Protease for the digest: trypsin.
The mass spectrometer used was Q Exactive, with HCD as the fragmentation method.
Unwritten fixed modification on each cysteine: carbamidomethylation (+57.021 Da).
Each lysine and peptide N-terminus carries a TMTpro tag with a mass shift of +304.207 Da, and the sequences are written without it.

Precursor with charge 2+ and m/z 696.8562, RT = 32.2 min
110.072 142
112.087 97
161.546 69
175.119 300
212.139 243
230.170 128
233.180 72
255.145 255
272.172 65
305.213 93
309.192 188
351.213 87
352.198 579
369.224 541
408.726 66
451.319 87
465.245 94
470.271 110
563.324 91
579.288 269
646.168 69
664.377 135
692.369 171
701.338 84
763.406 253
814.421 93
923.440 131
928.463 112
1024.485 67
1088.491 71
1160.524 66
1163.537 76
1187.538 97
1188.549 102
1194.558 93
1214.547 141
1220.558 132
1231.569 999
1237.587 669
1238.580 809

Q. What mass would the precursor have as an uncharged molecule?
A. From (m/z − 1.00728) × 2 we get 1391.698 Da.

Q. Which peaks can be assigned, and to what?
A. 112.087: imm(R-NH3), 175.119: y(1), 255.145: y(2)-NH3, 272.172: y(2), 305.213: tag ion, 351.213: y(3)-H2O, 352.198: y(3)-NH3, 369.224: y(3), 465.245: b(1), 470.271: y(4), 579.288: b(2), 664.377: a(3), 692.369: b(3), 701.338: y(6), 763.406: b(4), 814.421: y(7), 923.440: b(5), 928.463: y(8), 1024.485: b(6)

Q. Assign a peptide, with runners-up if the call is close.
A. CNLACTPPR (very high)

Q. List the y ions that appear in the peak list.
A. y1, y2, y3, y4, y6, y7 and y8.